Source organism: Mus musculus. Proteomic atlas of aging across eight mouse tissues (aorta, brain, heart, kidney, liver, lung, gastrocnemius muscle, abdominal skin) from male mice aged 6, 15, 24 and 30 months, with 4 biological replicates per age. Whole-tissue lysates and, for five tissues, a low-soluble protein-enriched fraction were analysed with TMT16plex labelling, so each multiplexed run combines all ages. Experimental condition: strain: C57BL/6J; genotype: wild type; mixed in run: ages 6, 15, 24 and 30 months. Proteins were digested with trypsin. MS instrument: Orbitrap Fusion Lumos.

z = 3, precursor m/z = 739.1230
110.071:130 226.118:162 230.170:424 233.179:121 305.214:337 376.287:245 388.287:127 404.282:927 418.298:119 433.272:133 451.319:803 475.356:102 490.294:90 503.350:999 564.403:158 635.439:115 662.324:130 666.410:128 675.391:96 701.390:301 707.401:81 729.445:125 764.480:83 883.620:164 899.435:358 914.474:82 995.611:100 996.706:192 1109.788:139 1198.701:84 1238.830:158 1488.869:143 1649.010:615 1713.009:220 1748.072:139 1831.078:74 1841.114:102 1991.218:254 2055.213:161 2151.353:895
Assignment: [TMTpro]-VVPEM[Oxidation]TEILK[TMTpro]K[TMTpro]
Est. probability: 0.99
Monoisotopic mass: 2214.3479 Da | Precursor error: -0.3 ppm | Explained intensity: 53% | Protein: Electron transfer flavoprotein subunit alpha, mitochondrial (Etfa, Q99LC5) | Protein's organism: Mus musculus | Order taken from the database: P3-E4, M5-T6
Fragment ions:
305.214: intact tag
376.287: a(1)
404.282: b(1)
451.319: y(1)
475.356: a(2)
503.350: b(2)
729.445: b(4)
883.620: y(2)
996.706: y(3)
1109.788: y(4)
1238.830: y(5)
1649.010: y(9)-CH4SO
1713.009: y(9)
1748.072: y(10)-CH4SO